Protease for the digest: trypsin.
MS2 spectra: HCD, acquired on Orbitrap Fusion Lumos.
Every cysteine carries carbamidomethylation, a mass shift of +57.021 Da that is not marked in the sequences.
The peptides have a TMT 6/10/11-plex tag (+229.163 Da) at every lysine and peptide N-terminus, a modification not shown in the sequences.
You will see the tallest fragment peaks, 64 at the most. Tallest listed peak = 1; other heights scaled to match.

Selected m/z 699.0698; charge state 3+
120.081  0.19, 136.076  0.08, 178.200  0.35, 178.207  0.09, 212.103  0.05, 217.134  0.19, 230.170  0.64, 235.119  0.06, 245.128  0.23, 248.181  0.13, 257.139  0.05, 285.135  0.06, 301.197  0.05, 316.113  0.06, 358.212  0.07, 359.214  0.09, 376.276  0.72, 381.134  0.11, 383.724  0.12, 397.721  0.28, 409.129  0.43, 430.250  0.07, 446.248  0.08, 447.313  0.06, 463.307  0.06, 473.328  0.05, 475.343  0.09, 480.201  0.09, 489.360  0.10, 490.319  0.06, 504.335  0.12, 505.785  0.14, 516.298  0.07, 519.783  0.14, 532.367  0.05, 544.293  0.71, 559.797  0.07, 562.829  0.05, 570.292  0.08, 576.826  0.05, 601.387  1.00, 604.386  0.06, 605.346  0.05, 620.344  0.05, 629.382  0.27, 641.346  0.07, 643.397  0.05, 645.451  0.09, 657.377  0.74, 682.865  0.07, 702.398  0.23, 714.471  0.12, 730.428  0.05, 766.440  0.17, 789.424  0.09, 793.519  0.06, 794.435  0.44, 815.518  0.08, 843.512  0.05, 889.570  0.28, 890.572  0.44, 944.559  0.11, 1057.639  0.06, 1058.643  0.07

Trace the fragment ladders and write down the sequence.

At charge 3+, a precursor m/z of 699.0698 gives a neutral mass of 2094.188 Da.

y-ion ladder, read starting at the C-terminus, from H2O plus a proton (19.018):
y1 376.276: +357.258 = K(+229.16)
y2 504.335: +128.059 = Q
y3 601.387: +97.052 = P
y4 714.471: +113.084 = L/I
y5 815.518: +101.047 = T
y6 944.559: +129.041 = E
y7 1057.639: +113.080 = L/I
Subtracting the last y ion from MH+: 1037.56 = an unresolved gap

Series: b; read from: N-terminus; start: a proton (1.007):
b1 359.214: +358.207 = E with the terminal +229.16
b2 430.250: +71.036 = A
b3 544.293: +114.043 = N
b4 657.377: +113.084 = L/I
b5 794.435: +137.058 = H

b 794.435 plus y 1057.639 differs from the neutral mass plus two protons by 244.13 = a gap, perhaps F + P, or L/I + M

So far the sequence reads EANLH[gap 244.13]LETLPQK, with masses in place of the unread parts. Each L may be isoleucine.

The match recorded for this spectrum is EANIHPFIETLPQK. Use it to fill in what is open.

PF weighs 244.121, for the gap of 244.13.
The whole peptide comes to 2094.188 Da, against 2094.188 measured.

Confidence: firm, 99%
Fragment annotation:
120.081 F immonium
217.134 internal PF-CO
230.170 tag ion
235.119 internal HP
245.128 internal PF
301.197 y3^2+
358.212 internal PFI
359.214 b1
376.276 y1
397.721 b5^2+
430.250 b2
446.248 b6^2+
504.335 y2
516.298 a3
519.783 b7^2+
544.293 b3
601.387 y3
629.382 a4
657.377 b4
714.471 y4
766.440 a5
794.435 b5
815.518 y5
944.559 y6
1057.639 y7
1058.643 y7 M+1